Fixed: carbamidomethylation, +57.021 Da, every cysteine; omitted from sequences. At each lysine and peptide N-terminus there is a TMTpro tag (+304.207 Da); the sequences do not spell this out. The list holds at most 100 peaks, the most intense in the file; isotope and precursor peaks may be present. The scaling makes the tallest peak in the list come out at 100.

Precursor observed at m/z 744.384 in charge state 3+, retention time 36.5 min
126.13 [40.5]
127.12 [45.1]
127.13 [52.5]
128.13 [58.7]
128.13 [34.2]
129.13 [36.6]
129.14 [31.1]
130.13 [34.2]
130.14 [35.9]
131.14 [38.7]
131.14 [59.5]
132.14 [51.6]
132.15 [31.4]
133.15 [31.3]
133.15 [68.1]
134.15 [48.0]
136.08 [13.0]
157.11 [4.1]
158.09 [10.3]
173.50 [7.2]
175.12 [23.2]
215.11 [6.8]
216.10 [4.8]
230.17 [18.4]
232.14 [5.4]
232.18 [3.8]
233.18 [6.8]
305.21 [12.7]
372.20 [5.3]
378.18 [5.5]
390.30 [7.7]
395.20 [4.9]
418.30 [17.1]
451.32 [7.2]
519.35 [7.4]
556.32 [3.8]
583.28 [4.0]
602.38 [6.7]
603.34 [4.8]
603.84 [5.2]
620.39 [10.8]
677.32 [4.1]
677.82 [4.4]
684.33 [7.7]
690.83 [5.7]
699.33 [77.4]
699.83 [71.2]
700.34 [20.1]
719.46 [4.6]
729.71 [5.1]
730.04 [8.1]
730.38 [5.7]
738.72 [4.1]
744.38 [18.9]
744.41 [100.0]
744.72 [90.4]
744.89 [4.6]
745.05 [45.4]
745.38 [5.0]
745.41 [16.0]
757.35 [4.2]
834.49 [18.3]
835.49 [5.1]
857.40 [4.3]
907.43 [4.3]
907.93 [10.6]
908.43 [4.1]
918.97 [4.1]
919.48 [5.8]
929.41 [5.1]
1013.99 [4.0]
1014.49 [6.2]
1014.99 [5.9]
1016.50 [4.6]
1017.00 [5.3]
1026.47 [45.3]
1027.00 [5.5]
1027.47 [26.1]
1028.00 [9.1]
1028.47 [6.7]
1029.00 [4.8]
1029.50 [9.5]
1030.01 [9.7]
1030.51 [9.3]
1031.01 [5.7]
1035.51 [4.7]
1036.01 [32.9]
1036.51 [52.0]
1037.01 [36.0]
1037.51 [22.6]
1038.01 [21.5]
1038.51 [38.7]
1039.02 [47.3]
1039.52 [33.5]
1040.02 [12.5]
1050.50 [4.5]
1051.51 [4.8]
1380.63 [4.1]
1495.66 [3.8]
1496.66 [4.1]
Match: LTTVDSQRPGGMTSTYGR [99%]
Formula: C87[13C]7H156N26[15N]2O32S
Theoretical neutral mass: 2230.1337 Da
Backbone bonds with an ion: 12 of 17
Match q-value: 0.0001
Precursor neutral mass: 2230.130 Da
Order not shown by the fragments: S6-R8, G10-M12, S14-T15
Marked peaks: tag reporter at 126.13 | tag reporter at 127.12 | tag reporter at 127.13 | tag reporter at 128.13 | tag reporter at 128.13 | tag reporter at 129.13 | tag reporter at 129.14 | tag reporter at 130.13 | tag reporter at 130.14 | tag reporter at 131.14 | tag reporter at 131.14 | tag reporter at 132.14 | tag reporter at 132.15 | tag reporter at 133.15 | tag reporter at 133.15 | tag reporter at 134.15 | imm Y at 136.08 | y1-H2O at 157.11 | y1-NH3 at 158.09 | y1 at 175.12 | y2-NH3 at 215.11 | internal SQ at 216.10 | y2 at 232.14 | intact tag at 305.21 | internal SQR at 372.20 | y3-NH3 at 378.18 | a1 at 390.30 | y3 at 395.20 | b1 at 418.30 | b2 at 519.35 | y5 at 583.28 | b3-H2O at 602.38 | b8++ at 603.34 | b8++ isotope at 603.84 | b3 at 620.39 | y6 at 684.33 | y13++ at 699.33 | y13++ isotope at 699.83 | y13++ 2nd isotope at 700.34 | b4 at 719.46 | precursor-NH3+++ at 738.72 | precursor+++ at 744.38 | b5 at 834.49 | b5 isotope at 835.49 | y17++ at 907.43 | b15++ at 918.97 | b15++ isotope at 919.48 | y9 at 929.41 | y10 at 1026.47 | y10 isotope at 1027.47 | y10 2nd isotope at 1028.47 | y13-NH3 at 1380.63 | y14-NH3 at 1495.66 | y14-NH3 isotope at 1496.66

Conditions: The sample analysed here came from Rattus norvegicus. Digest: trypsin. The spectra come from Orbitrap Fusion, and fragmentation was by HCD.